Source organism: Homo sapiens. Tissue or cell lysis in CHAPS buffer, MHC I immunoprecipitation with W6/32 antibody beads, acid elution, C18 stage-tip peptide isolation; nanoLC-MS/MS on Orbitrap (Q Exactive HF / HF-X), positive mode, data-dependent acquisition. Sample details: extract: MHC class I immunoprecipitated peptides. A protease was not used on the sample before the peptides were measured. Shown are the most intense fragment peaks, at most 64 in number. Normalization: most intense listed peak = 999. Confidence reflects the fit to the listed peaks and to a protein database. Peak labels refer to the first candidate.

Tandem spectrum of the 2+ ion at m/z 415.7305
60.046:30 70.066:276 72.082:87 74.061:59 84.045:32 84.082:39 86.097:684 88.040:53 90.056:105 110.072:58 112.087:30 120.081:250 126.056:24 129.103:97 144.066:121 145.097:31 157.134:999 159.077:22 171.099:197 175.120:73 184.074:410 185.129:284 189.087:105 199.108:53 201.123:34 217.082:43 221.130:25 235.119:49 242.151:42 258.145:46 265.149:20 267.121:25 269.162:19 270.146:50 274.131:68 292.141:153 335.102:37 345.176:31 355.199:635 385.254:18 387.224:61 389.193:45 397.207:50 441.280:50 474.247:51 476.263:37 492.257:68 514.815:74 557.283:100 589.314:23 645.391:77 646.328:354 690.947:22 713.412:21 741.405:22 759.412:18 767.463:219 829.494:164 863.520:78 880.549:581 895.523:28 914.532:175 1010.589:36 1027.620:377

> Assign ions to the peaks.
90.06: y(1), 258.15: y(3), 355.20: y(4), 492.26: y(5), 589.31: y(6), 646.33: y(7), 759.41: y(8), 185.13: b(2), 242.15: b(3), 476.26: b(5), 741.41: b(8), 157.13: a(2), 713.41: a(8), 235.12: PH internal, 292.14: GPH internal, 389.19: GPHP internal, 70.07: imm. P, 86.10: imm. L/I, 110.07: imm. H

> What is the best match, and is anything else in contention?
  ALGPHPPAA, 0.99

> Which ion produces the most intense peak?
Ion: a(2). m/z: 157.134. Corresponds to the first 2 residues (AL), charge 1+, minus CO.

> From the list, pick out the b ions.
b2, b3, b5 and b8.

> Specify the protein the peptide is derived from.
T-box transcription factor TBX2 (TBX2, Q13207), residues 79 to 87.

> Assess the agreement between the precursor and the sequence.
A theoretical m/z of 415.7296 puts the error at +2.2 ppm.